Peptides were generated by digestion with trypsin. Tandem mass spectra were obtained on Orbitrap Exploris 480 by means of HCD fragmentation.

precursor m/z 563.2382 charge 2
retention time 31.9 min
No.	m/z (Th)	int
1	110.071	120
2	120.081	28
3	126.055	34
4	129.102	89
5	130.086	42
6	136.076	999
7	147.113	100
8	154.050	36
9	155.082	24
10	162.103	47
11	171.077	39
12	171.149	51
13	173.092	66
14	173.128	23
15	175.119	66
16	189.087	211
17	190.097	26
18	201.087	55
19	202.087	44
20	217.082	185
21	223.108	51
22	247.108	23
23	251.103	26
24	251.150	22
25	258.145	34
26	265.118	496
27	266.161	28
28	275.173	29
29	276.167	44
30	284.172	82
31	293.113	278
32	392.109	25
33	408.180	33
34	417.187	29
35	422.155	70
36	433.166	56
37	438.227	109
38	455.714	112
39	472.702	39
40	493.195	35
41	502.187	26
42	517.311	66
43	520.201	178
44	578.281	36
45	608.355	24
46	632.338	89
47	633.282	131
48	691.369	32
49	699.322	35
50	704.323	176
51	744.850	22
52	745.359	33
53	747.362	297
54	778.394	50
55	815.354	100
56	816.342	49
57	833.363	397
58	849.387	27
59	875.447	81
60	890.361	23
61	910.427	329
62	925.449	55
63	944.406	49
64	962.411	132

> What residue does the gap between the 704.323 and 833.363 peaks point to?
The separation is 129.040, consistent with glutamate (E) at residue mass 129.043.

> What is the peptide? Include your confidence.
1) YEEAISC[Methylthio]HK 0.99

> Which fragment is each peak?
147.113	y1
284.172	y2
433.166	y3
520.201	y4
633.282	y5
704.323	y6
833.363	y7
417.187	y7(2+)
962.411	y8
293.113	b2
422.155	b3
493.195	b4
129.102	y1-H2O
130.086	y1-NH3
266.161	y2-H2O
502.187	y4-H2O
815.354	y7-H2O
816.342	y7-NH3
408.180	y7-H2O(2+)
944.406	y8-H2O
472.702	y8-H2O(2+)
265.118	a2
173.092	EA-CO internal
201.087	EA internal
110.071	immonium H
136.076	immonium Y